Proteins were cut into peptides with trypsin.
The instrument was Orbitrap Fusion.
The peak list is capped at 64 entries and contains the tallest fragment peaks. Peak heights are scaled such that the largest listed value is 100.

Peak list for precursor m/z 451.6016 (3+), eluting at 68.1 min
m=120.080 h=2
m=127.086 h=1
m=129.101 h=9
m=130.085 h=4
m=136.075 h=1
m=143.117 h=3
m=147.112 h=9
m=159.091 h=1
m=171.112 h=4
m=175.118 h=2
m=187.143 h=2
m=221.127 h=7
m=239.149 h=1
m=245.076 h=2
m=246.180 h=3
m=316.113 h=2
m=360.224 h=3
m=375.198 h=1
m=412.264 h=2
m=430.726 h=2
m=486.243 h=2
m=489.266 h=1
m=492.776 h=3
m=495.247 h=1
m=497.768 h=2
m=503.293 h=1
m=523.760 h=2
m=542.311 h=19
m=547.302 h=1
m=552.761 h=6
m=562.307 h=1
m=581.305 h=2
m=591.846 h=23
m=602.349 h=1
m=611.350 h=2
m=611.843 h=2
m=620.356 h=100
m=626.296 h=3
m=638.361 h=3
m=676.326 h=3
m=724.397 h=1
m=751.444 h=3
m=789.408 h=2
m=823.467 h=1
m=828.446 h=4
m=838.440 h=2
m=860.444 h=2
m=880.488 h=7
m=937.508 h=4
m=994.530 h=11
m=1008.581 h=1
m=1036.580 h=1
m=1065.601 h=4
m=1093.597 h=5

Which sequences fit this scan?
LGVVRPEIENVK
Assignment confidence: 0.99

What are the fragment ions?
y1-H2O (129.10) | y1-NH3 (130.09) | a2 (143.12) | y1 (147.11) | b2 (171.11) | y2 (246.18) | y3 (360.22) | GVVR internal (412.26) | y4 (489.27) | y8^2 (492.78) | y9^2 (542.31) | y10^2 (591.85) | y5 (602.35) | y11-H2O^2 (611.35) | y11-NH3^2 (611.84) | y11^2 (620.36) | b7 (751.44) | y7 (828.45) | y9-H2O (1065.60)

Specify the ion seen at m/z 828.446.
Ion: y7. m/z: 828.446. Corresponds to the last 7 residues (PEIENVK), charge 1+.

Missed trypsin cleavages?
No missed sites.